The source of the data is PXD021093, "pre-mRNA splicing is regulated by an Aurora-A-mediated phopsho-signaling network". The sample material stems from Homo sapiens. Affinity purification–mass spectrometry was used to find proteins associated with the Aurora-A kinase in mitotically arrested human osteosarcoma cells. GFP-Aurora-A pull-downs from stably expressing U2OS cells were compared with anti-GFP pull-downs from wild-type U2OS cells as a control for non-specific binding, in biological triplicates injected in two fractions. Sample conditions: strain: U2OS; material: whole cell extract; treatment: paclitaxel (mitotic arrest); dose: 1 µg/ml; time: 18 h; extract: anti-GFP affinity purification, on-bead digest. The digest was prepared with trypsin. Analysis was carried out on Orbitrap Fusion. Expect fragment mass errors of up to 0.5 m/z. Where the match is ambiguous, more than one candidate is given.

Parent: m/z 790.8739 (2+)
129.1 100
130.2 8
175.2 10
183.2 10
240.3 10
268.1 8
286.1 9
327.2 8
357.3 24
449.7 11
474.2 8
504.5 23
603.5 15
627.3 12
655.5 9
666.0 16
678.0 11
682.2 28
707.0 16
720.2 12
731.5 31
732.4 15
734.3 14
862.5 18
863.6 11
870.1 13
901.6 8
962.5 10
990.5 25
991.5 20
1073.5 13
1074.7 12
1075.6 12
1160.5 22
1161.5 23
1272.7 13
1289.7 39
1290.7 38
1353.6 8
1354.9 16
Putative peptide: VKESM[+15.9949]QMQVEAER
Reliability: 98%
Close rivals: -
Mods: oxidation on M5
Formula: C63H109N19O24S2
Precursor error: -0.1 ppm
Matched intensity: 25%
Source protein: Stomatin-like protein 2, mitochondrial (STOML2, Q9UJZ1)
Location: 186-198
Organism: Homo sapiens
Observed mass: 1579.733 Da
Residues whose order the peaks leave open: V1-K2, S4-M5, E10-E12
Interpreted peaks:
ion	m/z
y1	175.2
b3	357.3
y4	504.5
y5	603.5
y6	731.5
y6 13C	732.4
y7	862.5
y7 13C	863.6
y8	990.5
y11	1353.6